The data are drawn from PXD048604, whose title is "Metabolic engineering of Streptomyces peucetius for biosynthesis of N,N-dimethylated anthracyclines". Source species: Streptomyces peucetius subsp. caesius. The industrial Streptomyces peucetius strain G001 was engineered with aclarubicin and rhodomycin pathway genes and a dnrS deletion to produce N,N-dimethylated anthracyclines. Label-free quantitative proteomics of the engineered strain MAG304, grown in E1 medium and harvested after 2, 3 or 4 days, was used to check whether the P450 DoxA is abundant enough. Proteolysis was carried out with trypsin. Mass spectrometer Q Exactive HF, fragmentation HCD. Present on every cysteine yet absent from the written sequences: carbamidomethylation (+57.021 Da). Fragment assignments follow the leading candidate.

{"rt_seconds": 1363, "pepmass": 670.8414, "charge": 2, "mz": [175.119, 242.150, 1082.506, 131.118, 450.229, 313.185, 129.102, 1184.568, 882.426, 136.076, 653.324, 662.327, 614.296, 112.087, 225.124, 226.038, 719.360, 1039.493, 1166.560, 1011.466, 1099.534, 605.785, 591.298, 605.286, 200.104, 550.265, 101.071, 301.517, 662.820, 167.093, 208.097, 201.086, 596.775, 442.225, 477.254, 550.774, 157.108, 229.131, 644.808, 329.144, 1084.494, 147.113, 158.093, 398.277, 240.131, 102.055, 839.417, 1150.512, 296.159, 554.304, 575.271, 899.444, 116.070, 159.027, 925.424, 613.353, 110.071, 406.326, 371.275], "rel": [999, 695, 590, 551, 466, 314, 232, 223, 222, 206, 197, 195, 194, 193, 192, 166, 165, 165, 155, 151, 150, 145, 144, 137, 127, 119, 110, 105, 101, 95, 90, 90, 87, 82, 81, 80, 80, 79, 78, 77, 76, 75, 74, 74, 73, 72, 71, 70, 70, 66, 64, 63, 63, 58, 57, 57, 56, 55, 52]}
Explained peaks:
y1+ 175.12
y6+ 899.44
y6++ 450.23
y8+ 1099.53
y8++ 550.27
y9++ 614.30
b2+ 242.15
b3+ 313.19
b4+ 442.23
b5+ 605.29
b9+ 1166.56
y1-H2O+ 157.11
y1-NH3+ 158.09
y3-NH3+ 477.25
y4-NH3+ 591.30
y5-NH3+ 719.36
y6-NH3+ 882.43
y7-NH3+ 1011.47
y8-NH3+ 1082.51
y9-NH3++ 605.79
b2-NH3+ 225.12
b3-NH3+ 296.16
b9-NH3++ 575.27
p-NH3++ 662.33
internal QA 200.10
internal AE 201.09
internal QAE 329.14
immonium Q 101.07
immonium E 102.06
immonium R-NH3 112.09
immonium Y 136.08
Ranking:
  LQAEYQNYRR 99%
Modified residues: none | Molecular formula: C58H89N19O18 | Bond coverage: 6 of 9 | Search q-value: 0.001 | Source protein: Protein GrpE (grpE, A0ABY6I8V7)